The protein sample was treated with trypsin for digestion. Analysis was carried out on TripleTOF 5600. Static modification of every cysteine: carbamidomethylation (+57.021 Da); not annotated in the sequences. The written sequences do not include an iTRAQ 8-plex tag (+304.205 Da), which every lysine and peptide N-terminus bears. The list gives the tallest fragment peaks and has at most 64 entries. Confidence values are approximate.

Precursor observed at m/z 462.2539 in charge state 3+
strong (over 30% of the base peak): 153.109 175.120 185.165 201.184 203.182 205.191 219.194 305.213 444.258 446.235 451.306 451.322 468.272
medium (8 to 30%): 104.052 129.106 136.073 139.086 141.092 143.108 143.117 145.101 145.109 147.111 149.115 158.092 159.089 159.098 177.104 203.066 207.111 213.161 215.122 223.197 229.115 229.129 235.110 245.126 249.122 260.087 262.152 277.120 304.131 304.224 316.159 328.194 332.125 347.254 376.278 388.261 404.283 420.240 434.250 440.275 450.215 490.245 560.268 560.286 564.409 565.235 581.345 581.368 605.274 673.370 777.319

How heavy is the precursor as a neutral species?
1383.740 Da, which is the difference m/z − 1.00728 multiplied by 3.

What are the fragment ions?
175.12 -> y(1) +R, 262.15 -> y(2) +S, 446.24 -> y(4) +PS, 560.29 -> y(5) +N, 673.37 -> y(6) +L, 468.27 -> b(1) +Y, 581.37 -> b(2) +I, 158.09 -> y(1)-NH3, 245.13 -> y(2)-NH3, 440.28 -> a(1), 104.05 -> immonium M, 136.07 -> immonium Y, 305.21 -> cleaved tag

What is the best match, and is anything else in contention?
1. YIMLNPSSR, 99%

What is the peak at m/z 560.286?
m/z 560.286: y(5), the last 5 residues (NPSSR), charge 1+.

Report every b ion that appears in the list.
b1 and b2.

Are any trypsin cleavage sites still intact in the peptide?
No site was missed.